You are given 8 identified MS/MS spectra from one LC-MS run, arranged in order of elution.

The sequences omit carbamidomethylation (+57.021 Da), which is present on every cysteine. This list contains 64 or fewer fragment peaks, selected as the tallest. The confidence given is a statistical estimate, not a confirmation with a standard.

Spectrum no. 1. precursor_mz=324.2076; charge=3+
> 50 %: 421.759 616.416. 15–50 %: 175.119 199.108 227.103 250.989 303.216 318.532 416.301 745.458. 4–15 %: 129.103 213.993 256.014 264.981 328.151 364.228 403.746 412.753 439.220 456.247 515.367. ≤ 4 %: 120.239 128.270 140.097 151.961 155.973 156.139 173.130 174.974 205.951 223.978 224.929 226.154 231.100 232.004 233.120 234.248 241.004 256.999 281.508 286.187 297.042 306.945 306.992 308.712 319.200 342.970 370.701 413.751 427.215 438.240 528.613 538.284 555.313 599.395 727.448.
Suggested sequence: KPETVIKR, 0.99
PTMs: none
Molecular formula: C43H79N13O12
Residues whose order the peaks leave open: none
Assigned peaks:
175.119	y1+
199.108	internal PE-CO
226.154	b2+
227.103	internal PE
231.100	internal ET
281.508	y7+++
286.187	y2-NH3+
303.216	y2+
308.712	y5++
318.532	prec-NH3+++
328.151	internal PET
364.228	y6-H2O++
412.753	y7-H2O++
416.301	y3+
421.759	y7++
438.240	b4-H2O+
439.220	b4-NH3+
456.247	b4+
515.367	y4+
538.284	b5-NH3+
555.313	b5+
599.395	y5-NH3+
616.416	y5+
727.448	y6-H2O+
745.458	y6+

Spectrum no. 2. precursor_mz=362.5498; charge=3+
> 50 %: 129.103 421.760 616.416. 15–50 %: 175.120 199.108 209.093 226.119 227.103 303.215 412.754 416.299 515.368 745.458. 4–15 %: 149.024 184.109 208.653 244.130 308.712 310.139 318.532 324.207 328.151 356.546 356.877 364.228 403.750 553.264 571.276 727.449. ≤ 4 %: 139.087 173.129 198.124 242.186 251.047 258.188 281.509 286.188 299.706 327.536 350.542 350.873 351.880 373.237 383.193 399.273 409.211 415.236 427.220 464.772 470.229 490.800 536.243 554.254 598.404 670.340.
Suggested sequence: DKPETVIKR, 0.99
PTMs: none
Molecular formula: C47H84N14O15
Residues whose order the peaks leave open: none
Assigned peaks:
175.120	y1+
208.653	y3++
226.119	b2-H2O+
227.103	b2-NH3+
242.186	internal IK
244.130	b2+
258.188	y4++
281.509	y7+++
286.188	y2-NH3+
299.706	y5-H2O++
303.215	y2+
308.712	y5++
310.139	internal PET-H2O
324.207	y8+++
328.151	internal PET
356.546	prec-H2O+++
356.877	prec-NH3+++
364.228	y6-H2O++
373.237	y6++
399.273	y3-NH3+
412.754	y7-H2O++
416.299	y3+
421.760	y7++
427.220	internal PETV
470.229	b4+
515.368	y4+
553.264	b5-H2O+
571.276	b5+
598.404	y5-H2O+
616.416	y5+
670.340	b6+
727.449	y6-H2O+
745.458	y6+

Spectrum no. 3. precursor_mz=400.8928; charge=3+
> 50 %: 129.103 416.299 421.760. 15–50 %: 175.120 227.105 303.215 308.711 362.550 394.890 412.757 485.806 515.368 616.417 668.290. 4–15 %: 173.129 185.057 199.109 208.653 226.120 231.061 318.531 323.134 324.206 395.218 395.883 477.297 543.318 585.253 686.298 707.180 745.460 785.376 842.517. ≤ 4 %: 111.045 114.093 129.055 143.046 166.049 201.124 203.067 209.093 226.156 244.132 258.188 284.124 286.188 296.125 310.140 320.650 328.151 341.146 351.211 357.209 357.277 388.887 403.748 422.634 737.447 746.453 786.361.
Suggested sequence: DDKPETVIKR, 0.99
PTMs: none
Molecular formula: C51H89N15O18
Residues whose order the peaks leave open: none
Assigned peaks:
173.129	internal TV-CO
175.120	y1+
199.109	internal PE-CO
201.124	internal TV
203.067	a2+
208.653	y3++
209.093	internal PE-H2O
226.156	internal KP
227.105	internal PE
231.061	b2+
244.132	internal DK
258.188	y4++
284.124	b5-H2O++
286.188	y2-NH3+
303.215	y2+
308.711	y5++
310.140	internal PET-H2O
324.206	y8+++
328.151	internal PET
341.146	b3-H2O+
362.550	y9+++
394.890	prec-H2O+++
395.218	prec-NH3+++
412.757	y7-H2O++
416.299	y3+
421.760	y7++
477.297	y8-NH3++
485.806	y8++
515.368	y4+
543.318	y9++
585.253	b5+
616.417	y5+
668.290	b6-H2O+
686.298	b6+
745.460	y6+
785.376	b7+
842.517	y7+

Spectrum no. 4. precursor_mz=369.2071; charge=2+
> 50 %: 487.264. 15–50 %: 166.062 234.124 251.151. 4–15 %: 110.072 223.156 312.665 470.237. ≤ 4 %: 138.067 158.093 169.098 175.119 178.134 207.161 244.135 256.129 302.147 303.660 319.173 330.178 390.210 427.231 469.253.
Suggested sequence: IHPASGR, 0.99
PTMs: none
Molecular formula: C31H52N12O9
Residues whose order the peaks leave open: S5-G6
Assigned peaks:
110.072	imm(H)
158.093	y1-NH3+
169.098	internal PA
175.119	y1+
223.156	a2+
244.135	y5++
251.151	b2+
256.129	internal PAS
302.147	y3-NH3+
303.660	y6-H2O++
312.665	y6++
319.173	y3+
390.210	y4+
469.253	y5-H2O+
470.237	y5-NH3+
487.264	y5+

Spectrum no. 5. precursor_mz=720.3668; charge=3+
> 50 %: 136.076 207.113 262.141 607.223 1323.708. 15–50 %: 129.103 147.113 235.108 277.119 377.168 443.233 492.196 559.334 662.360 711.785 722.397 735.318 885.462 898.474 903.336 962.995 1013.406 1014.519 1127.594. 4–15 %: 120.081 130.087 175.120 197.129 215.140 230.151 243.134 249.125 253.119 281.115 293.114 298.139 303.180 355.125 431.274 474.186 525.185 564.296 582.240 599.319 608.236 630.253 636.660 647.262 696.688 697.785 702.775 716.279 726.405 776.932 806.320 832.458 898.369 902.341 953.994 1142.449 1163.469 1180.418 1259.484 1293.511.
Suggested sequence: AYEDQTKPVLEYYQKKGV, 0.90
PTMs: none
Molecular formula: C99H151N23O31
Residues whose order the peaks leave open: D4-Q5, P8-V9, Y12-V18
Assigned peaks:
136.076	imm(Y)
207.113	a2+
235.108	b2+
443.233	y7++
564.296	y9++
599.319	y15+++
607.223	b5+
662.360	y11++
696.688	y17+++
726.405	y12++
776.932	y13++
832.458	y14-NH3++
885.462	y7+
898.474	y15++
953.994	y16-H2O++
962.995	y16++
1014.519	y8+
1127.594	y9+
1323.708	y11+

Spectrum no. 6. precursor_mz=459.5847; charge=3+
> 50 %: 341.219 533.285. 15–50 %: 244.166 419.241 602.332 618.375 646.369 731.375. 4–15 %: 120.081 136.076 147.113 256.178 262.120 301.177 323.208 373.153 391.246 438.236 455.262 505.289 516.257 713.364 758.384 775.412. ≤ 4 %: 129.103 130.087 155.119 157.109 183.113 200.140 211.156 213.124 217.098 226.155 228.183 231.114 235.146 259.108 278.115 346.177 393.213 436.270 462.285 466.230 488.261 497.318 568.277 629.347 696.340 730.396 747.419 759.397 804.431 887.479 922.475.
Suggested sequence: RVYNIEFNPPK, 0.99
PTMs: none
Molecular formula: C64H97N17O17
Residues whose order the peaks leave open: R1-V2
Assigned peaks:
120.081	imm(F)
129.103	y1-H2O+
130.087	y1-NH3+
136.076	imm(Y)
147.113	y1+
226.155	y2-H2O+
228.183	a2+
244.166	y2+
256.178	b2+
262.120	internal FN
278.115	internal YN
323.208	y3-H2O+
341.219	y3+
391.246	a3+
419.241	b3+
438.236	y4-NH3+
455.262	y4+
505.289	a4+
516.257	b4-NH3+
533.285	b4+
602.332	y5+
618.375	a5+
629.347	b5-NH3+
646.369	b5+
713.364	y6-H2O+
731.375	y6+
747.419	a6+
758.384	b6-NH3+
775.412	b6+
922.475	b7+

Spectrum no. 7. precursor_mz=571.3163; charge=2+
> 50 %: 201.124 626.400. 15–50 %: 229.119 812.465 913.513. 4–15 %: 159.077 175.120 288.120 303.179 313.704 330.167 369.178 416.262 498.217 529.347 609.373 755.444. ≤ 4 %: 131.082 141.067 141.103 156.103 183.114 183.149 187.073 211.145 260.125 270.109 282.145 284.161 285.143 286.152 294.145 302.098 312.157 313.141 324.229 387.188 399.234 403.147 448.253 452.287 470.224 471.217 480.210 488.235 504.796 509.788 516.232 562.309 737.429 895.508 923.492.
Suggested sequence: DLTGEPLIQR, 0.99
PTMs: none
Molecular formula: C49H84N14O17
Residues whose order the peaks leave open: D1-L2
Assigned peaks:
131.082	internal TG-CO
141.067	internal TG-H2O
159.077	internal TG
175.120	y1+
183.149	internal PL-CO
187.073	internal GE
201.124	a2+
211.145	internal PL
229.119	b2+
270.109	internal TGE-H2O
286.152	y2-NH3+
288.120	internal TGE
303.179	y2+
312.157	b3-H2O+
313.704	y5++
324.229	internal PLI
330.167	b3+
369.178	b4-H2O+
387.188	b4+
399.234	y3-NH3+
416.262	y3+
448.253	y8-H2O++
452.287	internal PLIQ
488.235	a5+
498.217	b5-H2O+
504.796	y9-H2O++
516.232	b5+
529.347	y4+
562.309	prec-H2O++
609.373	y5-NH3+
626.400	y5+
737.429	y6-H2O+
755.444	y6+
812.465	y7+
895.508	y8-H2O+
913.513	y8+

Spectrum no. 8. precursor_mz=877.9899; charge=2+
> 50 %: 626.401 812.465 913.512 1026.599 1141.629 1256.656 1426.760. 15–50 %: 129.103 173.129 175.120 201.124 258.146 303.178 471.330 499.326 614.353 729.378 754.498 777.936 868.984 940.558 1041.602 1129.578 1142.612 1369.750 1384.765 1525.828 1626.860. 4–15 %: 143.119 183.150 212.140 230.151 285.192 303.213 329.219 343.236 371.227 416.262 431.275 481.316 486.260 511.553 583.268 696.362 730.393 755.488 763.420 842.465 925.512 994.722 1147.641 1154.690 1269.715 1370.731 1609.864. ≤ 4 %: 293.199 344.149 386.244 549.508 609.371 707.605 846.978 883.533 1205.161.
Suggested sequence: KTVGIDDLTGEPLIQR, 0.99
PTMs: none
Molecular formula: C76H131N21O26
Residues whose order the peaks leave open: G10-E11, P12-L13
Assigned peaks:
173.129	internal TV-CO
175.120	y1+
201.124	internal TV
212.140	b2-H2O+
230.151	b2+
258.146	internal TVG
303.178	y2+
329.219	b3+
344.149	internal IDD
371.227	internal TVGI
386.244	b4+
416.262	y3+
471.330	a5+
481.316	b5-H2O+
499.326	b5+
609.371	y5-NH3+
614.353	b6+
626.401	y5+
729.378	b7+
763.420	y14++
812.465	y7+
842.465	b8+
868.984	prec-H2O++
913.512	y8+
925.512	b9-H2O+
1026.599	y9+
1129.578	b11+
1141.629	y10+
1256.656	y11+
1369.750	y12+
1426.760	y13+
1525.828	y14+
1609.864	y15-NH3+
1626.860	y15+

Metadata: Species: Homo sapiens. Fragmentation method: HCD.